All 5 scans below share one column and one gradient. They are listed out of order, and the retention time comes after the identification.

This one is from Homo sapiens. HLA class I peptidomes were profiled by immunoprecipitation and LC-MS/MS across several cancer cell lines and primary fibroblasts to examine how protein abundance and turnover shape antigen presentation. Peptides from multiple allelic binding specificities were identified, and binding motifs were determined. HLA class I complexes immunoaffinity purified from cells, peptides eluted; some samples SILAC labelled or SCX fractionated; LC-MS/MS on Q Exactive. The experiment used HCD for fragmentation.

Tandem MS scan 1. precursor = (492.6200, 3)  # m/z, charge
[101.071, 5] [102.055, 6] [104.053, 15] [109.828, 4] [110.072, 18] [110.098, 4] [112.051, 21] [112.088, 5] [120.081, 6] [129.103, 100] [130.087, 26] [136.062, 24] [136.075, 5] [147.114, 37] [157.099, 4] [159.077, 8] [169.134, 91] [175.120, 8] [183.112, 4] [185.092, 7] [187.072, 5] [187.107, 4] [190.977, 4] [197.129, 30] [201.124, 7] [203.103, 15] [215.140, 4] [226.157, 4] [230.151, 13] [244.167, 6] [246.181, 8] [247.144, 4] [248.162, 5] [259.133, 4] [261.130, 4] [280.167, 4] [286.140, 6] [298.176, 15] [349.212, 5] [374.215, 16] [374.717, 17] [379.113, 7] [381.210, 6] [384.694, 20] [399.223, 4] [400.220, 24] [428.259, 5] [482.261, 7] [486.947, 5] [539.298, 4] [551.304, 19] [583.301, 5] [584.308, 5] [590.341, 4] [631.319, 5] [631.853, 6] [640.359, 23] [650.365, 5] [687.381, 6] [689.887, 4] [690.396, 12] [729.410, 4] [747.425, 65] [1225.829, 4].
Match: PVTTTTKPVTTTTK (90%)
What each peak is:
[101.071, 5][?] [102.055, 6][?] [104.053, 15][?] [109.828, 4][?] [110.072, 18][?] [110.098, 4][?] [112.051, 21][?] [112.088, 5][?] [120.081, 6][?] [129.103, 100][y(1)-H2O] [130.087, 26][y(1)-NH3] [136.062, 24][?] [136.075, 5][?] [147.114, 37][y(1)] [157.099, 4][?] [159.077, 8][?] [169.134, 91][a(2)] [175.120, 8][?] [183.112, 4][internal-VT-H2O] [185.092, 7][internal-TT-H2O] [187.072, 5][?] [187.107, 4][?] [190.977, 4][?] [197.129, 30][b(2)] [201.124, 7][internal-VT] [203.103, 15][internal-TT] [215.140, 4][?] [226.157, 4][internal-KP] [230.151, 13][y(2)-H2O] [244.167, 6][?] [246.181, 8][?] [247.144, 4][?] [248.162, 5][y(2)] [259.133, 4][?] [261.130, 4][?] [280.167, 4][b(3)-H2O] [286.140, 6][?] [298.176, 15][b(3)] [349.212, 5][y(3)] [374.215, 16][y(7)^2] [374.717, 17][?] [379.113, 7][?] [381.210, 6][b(4)-H2O] [384.694, 20][?] [399.223, 4][b(4)] [400.220, 24][?] [428.259, 5][?] [482.261, 7][b(5)-H2O] [486.947, 5][p-NH3^3] [539.298, 4][?] [551.304, 19][y(5)] [583.301, 5][b(6)-H2O] [584.308, 5][?] [590.341, 4][?] [631.319, 5][?] [631.853, 6][y(12)-NH3^2] [640.359, 23][y(12)^2] [650.365, 5][y(6)] [687.381, 6][?] [689.887, 4][y(13)^2] [690.396, 12][?] [729.410, 4][b(7)] [747.425, 65][y(7)] [1225.829, 4][?].
Recorded at 38.5 min

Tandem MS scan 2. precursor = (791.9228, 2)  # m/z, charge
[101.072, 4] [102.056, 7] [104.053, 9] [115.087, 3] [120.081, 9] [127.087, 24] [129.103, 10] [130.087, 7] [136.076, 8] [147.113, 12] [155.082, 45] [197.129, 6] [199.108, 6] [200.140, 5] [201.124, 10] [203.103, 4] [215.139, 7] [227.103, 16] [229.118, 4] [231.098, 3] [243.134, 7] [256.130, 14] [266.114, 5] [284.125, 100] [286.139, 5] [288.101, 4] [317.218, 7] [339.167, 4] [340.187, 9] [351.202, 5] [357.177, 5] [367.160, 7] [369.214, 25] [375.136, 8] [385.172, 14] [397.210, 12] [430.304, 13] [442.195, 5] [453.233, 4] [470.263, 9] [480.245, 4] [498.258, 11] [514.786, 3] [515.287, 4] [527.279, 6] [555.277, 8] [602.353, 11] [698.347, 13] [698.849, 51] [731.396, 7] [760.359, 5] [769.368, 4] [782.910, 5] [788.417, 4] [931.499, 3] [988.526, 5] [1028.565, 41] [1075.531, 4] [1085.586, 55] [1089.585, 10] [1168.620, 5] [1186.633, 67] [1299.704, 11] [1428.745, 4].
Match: GPQ(deam)ITGPSLEGDLGLK (99%)
What each peak is:
[101.072, 4][?] [102.056, 7][imm(E)] [104.053, 9][?] [115.087, 3][?] [120.081, 9][?] [127.087, 24][a(2)] [129.103, 10][y(1)-H2O] [130.087, 7][y(1)-NH3] [136.076, 8][?] [147.113, 12][y(1)] [155.082, 45][b(2)] [197.129, 6][internal-IT-H2O] [199.108, 6][internal-PQ(deam)-CO] [200.140, 5][?] [201.124, 10][internal-SL] [203.103, 4][?] [215.139, 7][internal-IT] [227.103, 16][internal-PQ(deam)] [229.118, 4][internal-DL] [231.098, 3][?] [243.134, 7][internal-Q(deam)I] [256.130, 14][a(3)] [266.114, 5][b(3)-H2O] [284.125, 100][b(3)] [286.139, 5][internal-GDL] [288.101, 4][?] [317.218, 7][y(3)] [339.167, 4][?] [340.187, 9][internal-PQ(deam)I] [351.202, 5][?] [357.177, 5][?] [367.160, 7][?] [369.214, 25][a(4)] [375.136, 8][?] [385.172, 14][?] [397.210, 12][b(4)] [430.304, 13][y(4)] [442.195, 5][?] [453.233, 4][?] [470.263, 9][a(5)] [480.245, 4][b(5)-H2O] [498.258, 11][b(5)] [514.786, 3][y(10)^2] [515.287, 4][y(10)^2+i] [527.279, 6][?] [555.277, 8][b(6)] [602.353, 11][y(6)] [698.347, 13][?] [698.849, 51][?] [731.396, 7][y(7)] [760.359, 5][?] [769.368, 4][?] [782.910, 5][p-H2O^2] [788.417, 4][?] [931.499, 3][?] [988.526, 5][?] [1028.565, 41][y(10)] [1075.531, 4][?] [1085.586, 55][y(11)] [1089.585, 10][?] [1168.620, 5][y(12)-H2O] [1186.633, 67][y(12)] [1299.704, 11][?] [1428.745, 4][?].
Recorded at 176.8 min

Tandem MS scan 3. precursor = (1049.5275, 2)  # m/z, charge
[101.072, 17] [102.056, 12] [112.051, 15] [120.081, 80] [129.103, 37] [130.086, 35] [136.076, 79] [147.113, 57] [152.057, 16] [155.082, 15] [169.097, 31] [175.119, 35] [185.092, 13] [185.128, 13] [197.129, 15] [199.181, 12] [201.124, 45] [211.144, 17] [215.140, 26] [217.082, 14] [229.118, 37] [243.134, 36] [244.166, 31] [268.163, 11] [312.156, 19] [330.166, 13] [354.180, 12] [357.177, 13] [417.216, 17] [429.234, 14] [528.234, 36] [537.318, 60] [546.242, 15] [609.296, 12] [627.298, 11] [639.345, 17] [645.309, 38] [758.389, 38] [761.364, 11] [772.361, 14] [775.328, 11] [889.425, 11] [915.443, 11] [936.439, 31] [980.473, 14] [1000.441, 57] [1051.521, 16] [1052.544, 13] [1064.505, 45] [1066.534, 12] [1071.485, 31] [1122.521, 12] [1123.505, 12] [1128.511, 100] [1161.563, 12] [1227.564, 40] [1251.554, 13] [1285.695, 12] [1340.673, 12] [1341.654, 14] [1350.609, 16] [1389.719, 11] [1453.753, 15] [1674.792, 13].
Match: DTITDVLLVGAPMYM(ox)SDLK (99%)
What each peak is:
[101.072, 17][?] [102.056, 12][?] [112.051, 15][?] [120.081, 80][?] [129.103, 37][y(1)-H2O] [130.086, 35][y(1)-NH3] [136.076, 79][imm(Y)] [147.113, 57][y(1)] [152.057, 16][?] [155.082, 15][?] [169.097, 31][internal-AP] [175.119, 35][?] [185.092, 13][?] [185.128, 13][?] [197.129, 15][internal-TI-H2O] [199.181, 12][?] [201.124, 45][internal-DL-CO] [211.144, 17][?] [215.140, 26][internal-TI] [217.082, 14][b(2)] [229.118, 37][internal-DL] [243.134, 36][?] [244.166, 31][?] [268.163, 11][?] [312.156, 19][b(3)-H2O] [330.166, 13][b(3)] [354.180, 12][?] [357.177, 13][?] [417.216, 17][?] [429.234, 14][internal-ITDV] [528.234, 36][b(5)-H2O] [537.318, 60][?] [546.242, 15][b(5)] [609.296, 12][y(5)] [627.298, 11][b(6)-H2O] [639.345, 17][?] [645.309, 38][b(6)] [758.389, 38][b(7)] [761.364, 11][?] [772.361, 14][y(6)] [775.328, 11][?] [889.425, 11][?] [915.443, 11][?] [936.439, 31][?] [980.473, 14][?] [1000.441, 57][y(8)] [1051.521, 16][?] [1052.544, 13][?] [1064.505, 45][y(10)-CH4SO] [1066.534, 12][?] [1071.485, 31][y(9)] [1122.521, 12][?] [1123.505, 12][?] [1128.511, 100][y(10)] [1161.563, 12][?] [1227.564, 40][y(11)] [1251.554, 13][?] [1285.695, 12][?] [1340.673, 12][y(12)] [1341.654, 14][?] [1350.609, 16][?] [1389.719, 11][?] [1453.753, 15][y(13)] [1674.792, 13][?].
Recorded at 236.2 min

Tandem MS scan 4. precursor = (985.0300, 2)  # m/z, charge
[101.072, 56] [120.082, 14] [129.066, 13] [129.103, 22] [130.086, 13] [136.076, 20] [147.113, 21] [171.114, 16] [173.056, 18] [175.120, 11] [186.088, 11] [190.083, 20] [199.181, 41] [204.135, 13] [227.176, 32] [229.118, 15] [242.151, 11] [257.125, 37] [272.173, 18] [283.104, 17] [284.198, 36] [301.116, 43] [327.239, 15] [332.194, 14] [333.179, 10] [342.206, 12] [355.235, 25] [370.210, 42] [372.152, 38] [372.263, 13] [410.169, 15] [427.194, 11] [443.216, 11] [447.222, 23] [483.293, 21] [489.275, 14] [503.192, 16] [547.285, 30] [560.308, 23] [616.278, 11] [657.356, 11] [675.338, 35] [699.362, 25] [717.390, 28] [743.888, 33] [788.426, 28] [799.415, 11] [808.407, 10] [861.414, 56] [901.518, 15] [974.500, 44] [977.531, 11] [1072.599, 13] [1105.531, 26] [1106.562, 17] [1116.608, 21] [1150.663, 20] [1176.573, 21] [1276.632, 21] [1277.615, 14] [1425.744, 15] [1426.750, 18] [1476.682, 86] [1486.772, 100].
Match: IIGAQPLC(cam)SQLAGLSQGQK (99%)
What each peak is:
[101.072, 56][imm(Q)] [120.082, 14][?] [129.066, 13][?] [129.103, 22][y(1)-H2O] [130.086, 13][y(1)-NH3] [136.076, 20][?] [147.113, 21][y(1)] [171.114, 16][?] [173.056, 18][?] [175.120, 11][?] [186.088, 11][?] [190.083, 20][?] [199.181, 41][a(2)] [204.135, 13][?] [227.176, 32][b(2)] [229.118, 15][?] [242.151, 11][internal-IGA] [257.125, 37][internal-GAQ] [272.173, 18][?] [283.104, 17][?] [284.198, 36][b(3)] [301.116, 43][?] [327.239, 15][a(4)] [332.194, 14][y(3)] [333.179, 10][?] [342.206, 12][?] [355.235, 25][b(4)] [370.210, 42][internal-IGAQ] [372.152, 38][?] [372.263, 13][?] [410.169, 15][?] [427.194, 11][?] [443.216, 11][?] [447.222, 23][?] [483.293, 21][b(5)] [489.275, 14][?] [503.192, 16][?] [547.285, 30][y(5)] [560.308, 23][?] [616.278, 11][?] [657.356, 11][?] [675.338, 35][?] [699.362, 25][?] [717.390, 28][y(7)] [743.888, 33][y(14)^2] [788.426, 28][y(8)] [799.415, 11][?] [808.407, 10][?] [861.414, 56][?] [901.518, 15][y(9)] [974.500, 44][?] [977.531, 11][?] [1072.599, 13][?] [1105.531, 26][?] [1106.562, 17][?] [1116.608, 21][y(11)] [1150.663, 20][?] [1176.573, 21][?] [1276.632, 21][y(12)] [1277.615, 14][?] [1425.744, 15][?] [1426.750, 18][?] [1476.682, 86][?] [1486.772, 100][y(14)].
Recorded at 170.7 min

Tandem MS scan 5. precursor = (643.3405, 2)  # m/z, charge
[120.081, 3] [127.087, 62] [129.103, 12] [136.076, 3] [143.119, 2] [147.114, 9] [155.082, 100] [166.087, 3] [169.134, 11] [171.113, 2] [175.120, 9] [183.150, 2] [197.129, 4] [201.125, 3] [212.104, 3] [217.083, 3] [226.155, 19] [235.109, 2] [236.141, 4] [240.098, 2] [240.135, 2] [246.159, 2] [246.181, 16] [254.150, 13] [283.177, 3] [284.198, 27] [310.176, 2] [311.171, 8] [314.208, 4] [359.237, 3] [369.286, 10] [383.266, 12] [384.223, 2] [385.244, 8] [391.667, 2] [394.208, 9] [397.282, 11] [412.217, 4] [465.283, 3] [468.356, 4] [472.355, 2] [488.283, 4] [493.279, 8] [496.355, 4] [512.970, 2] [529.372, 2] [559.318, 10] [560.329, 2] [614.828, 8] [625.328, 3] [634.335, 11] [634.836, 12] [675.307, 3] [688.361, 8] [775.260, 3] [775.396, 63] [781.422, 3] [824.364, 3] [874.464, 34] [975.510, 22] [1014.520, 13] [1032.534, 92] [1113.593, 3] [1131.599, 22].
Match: GPVGTVSEAQ(deam)LAR (99%)
What each peak is:
[120.081, 3][?] [127.087, 62][a(2)] [129.103, 12][?] [136.076, 3][?] [143.119, 2][?] [147.114, 9][?] [155.082, 100][b(2)] [166.087, 3][?] [169.134, 11][internal-PV-CO] [171.113, 2][?] [175.120, 9][y(1)] [183.150, 2][?] [197.129, 4][internal-PV] [201.125, 3][internal-TV] [212.104, 3][?] [217.083, 3][internal-SE] [226.155, 19][a(3)] [235.109, 2][?] [236.141, 4][b(3)-H2O] [240.098, 2][?] [240.135, 2][?] [246.159, 2][y(2)] [246.181, 16][?] [254.150, 13][b(3)] [283.177, 3][a(4)] [284.198, 27][?] [310.176, 2][?] [311.171, 8][b(4)] [314.208, 4][?] [359.237, 3][y(3)] [369.286, 10][?] [383.266, 12][?] [384.223, 2][a(5)] [385.244, 8][?] [391.667, 2][?] [394.208, 9][b(5)-H2O] [397.282, 11][?] [412.217, 4][b(5)] [465.283, 3][?] [468.356, 4][?] [472.355, 2][?] [488.283, 4][y(4)] [493.279, 8][b(6)-H2O] [496.355, 4][?] [512.970, 2][?] [529.372, 2][?] [559.318, 10][y(5)] [560.329, 2][?] [614.828, 8][y(12)^2] [625.328, 3][?] [634.335, 11][p-H2O^2] [634.836, 12][p-NH3^2] [675.307, 3][?] [688.361, 8][y(6)] [775.260, 3][?] [775.396, 63][y(7)] [781.422, 3][?] [824.364, 3][?] [874.464, 34][y(8)] [975.510, 22][y(9)] [1014.520, 13][y(10)-H2O] [1032.534, 92][y(10)] [1113.593, 3][y(11)-H2O] [1131.599, 22][y(11)].
Recorded at 99.0 min